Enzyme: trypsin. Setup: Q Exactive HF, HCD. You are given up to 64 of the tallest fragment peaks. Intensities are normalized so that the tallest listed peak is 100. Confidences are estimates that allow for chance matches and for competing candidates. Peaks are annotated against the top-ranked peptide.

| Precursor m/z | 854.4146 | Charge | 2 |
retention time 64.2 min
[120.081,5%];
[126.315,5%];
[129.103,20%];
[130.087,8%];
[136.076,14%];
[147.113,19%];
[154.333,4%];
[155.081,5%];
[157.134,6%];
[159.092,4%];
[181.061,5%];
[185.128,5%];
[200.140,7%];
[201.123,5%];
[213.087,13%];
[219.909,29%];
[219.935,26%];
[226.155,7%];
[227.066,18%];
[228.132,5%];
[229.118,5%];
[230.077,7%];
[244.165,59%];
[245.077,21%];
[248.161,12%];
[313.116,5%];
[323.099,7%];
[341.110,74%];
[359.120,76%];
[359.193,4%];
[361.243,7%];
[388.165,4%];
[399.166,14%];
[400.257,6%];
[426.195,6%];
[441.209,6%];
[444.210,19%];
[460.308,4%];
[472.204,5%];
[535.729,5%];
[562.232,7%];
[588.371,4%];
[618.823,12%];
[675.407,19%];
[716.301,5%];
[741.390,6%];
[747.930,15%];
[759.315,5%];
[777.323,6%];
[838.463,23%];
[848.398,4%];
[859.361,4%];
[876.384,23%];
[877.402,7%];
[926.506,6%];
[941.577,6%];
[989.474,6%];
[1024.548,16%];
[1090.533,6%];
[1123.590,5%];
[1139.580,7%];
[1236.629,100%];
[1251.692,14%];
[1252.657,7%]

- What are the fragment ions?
  147.113 y(1) +K, 248.161 y(2) +T, 361.243 y(3) +I, 460.308 y(4) +V, 588.371 y(5) +Q, 675.407 y(6) +S, 838.463 y(7) +Y, 1024.548 y(8) +W, 1139.580 y(9) +D, 1236.629 y(10) +P, 618.823 y(10)++, 245.077 b(2) +ED, 359.120 b(3) +N, 472.204 b(4) +L, 129.103 y(1)-H2O, 130.087 y(1)-NH3, 227.066 b(2)-H2O, 341.110 b(3)-H2O, 444.210 a(4), 200.140 internal NL-CO, 213.087 internal PD, 228.132 internal NL, 230.077 internal DN, 399.166 internal PDW, 562.232 internal PDWY, 777.323 internal PDWYSQ, 136.076 imm(Y), 159.092 imm(W)

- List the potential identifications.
    EDNLPDWYSQVITK (confidence 0.99)

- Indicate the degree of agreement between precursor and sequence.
  By calculation the m/z is 854.4149, which means an error of -0.3 ppm.

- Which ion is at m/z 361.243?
  It is y(3) at m/z 361.243: the last 3 residues (ITK), charge 1+.

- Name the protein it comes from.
  Bifunctional glutamate/proline--tRNA ligase (GluProRS, P28668), residues 1222 to 1235; it is shared, with other genes numbering 1.

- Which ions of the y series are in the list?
  y1, y2, y3, y4, y5, y6, y7, y8, y9 and y10.